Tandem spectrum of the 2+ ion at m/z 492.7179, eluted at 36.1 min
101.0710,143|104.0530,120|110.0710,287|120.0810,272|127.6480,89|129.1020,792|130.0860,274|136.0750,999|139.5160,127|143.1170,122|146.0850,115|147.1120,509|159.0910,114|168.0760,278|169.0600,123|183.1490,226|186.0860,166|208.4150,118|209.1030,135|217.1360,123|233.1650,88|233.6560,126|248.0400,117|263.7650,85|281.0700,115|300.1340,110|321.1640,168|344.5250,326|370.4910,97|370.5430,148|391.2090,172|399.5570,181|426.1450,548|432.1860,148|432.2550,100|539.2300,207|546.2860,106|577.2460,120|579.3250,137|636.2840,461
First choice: QGYPIGC(cys)K [90%]
Modified residues: cysteinylation on C7 | Precursor mass error: +0.8 ppm | Bond coverage: 5 of 7 | Protein: Large ribosomal subunit protein uL5 (rplE, P62401) | Residues: 81-88 | Order not shown by the fragments: Q1-G2, G6-C7
Peaks accounted for: 136.0750 (immonium Y), 129.1020 (y1-18), 426.1450 (y3), 147.1120 (y1), 636.2840 (y5), 168.0760 (b2-18), 130.0860 (y1-17), 539.2300 (y4), 186.0860 (b2), 101.0710 (a1), 169.0600 (b2-17)

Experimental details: A multicistronic plasmid carrying several genes relevant to a synthetic cell, forming a partial minimal genome, was expressed in the recombinant PURE cell-free system. Sample conditions: material: cell-free expression reaction (PURE system); time: 16 h at 37 °C; extract: tryptic digest. The digestion used trypsin. Mass spectrometer used: Q Exactive.